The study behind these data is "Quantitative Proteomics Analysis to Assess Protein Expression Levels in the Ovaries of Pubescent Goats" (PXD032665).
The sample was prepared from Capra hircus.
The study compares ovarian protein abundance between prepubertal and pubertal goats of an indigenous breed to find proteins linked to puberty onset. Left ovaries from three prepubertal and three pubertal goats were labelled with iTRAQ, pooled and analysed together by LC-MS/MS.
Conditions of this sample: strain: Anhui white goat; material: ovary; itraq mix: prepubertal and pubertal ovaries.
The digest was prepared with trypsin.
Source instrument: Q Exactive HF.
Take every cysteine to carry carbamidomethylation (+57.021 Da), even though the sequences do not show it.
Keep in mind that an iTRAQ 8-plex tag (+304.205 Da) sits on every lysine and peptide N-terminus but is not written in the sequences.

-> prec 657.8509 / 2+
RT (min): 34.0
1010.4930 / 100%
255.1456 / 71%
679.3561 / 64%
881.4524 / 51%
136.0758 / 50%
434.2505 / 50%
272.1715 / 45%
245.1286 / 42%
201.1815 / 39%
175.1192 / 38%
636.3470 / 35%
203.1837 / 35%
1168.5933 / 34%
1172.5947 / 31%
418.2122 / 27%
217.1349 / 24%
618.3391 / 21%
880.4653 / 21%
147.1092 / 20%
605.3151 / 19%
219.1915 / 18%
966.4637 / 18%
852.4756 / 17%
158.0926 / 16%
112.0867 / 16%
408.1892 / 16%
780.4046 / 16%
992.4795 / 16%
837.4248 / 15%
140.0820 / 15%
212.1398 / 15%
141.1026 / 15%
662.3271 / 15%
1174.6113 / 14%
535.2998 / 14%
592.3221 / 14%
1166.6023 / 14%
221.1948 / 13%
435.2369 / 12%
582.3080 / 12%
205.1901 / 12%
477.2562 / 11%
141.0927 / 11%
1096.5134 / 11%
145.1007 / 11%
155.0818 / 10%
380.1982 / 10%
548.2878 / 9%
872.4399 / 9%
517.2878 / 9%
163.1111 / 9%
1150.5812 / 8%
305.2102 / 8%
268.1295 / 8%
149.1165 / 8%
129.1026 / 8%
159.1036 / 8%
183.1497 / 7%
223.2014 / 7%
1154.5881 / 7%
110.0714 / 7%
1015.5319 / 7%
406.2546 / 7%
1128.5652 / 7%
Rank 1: ETTPFYPR
Match probability: 0.99
Mass error: -3.8 ppm
Cleavages seen: 7 of 7
Observed mass: 1313.687 Da
Stretches of unproven order: none
Labelled peaks:
  112.09 imm R-NH3
  136.08 imm Y
  158.09 y_1-NH3+
  175.12 y_1+
  217.13 internal-PF-CO
  245.13 internal-PF
  255.15 y_2-NH3+
  272.17 y_2+
  305.21 intact tag
  406.25 a_1+
  408.19 internal-PFY
  418.21 y_3-NH3+
  434.25 b_1+
  435.24 y_3+
  517.29 b_2-H2O+
  535.30 b_2+
  582.31 y_4+
  618.34 b_3-H2O+
  636.35 b_3+
  662.33 y_5-NH3+
  679.36 y_5+
  780.40 y_6+
  852.48 a_5+
  880.47 b_5+
  881.45 y_7+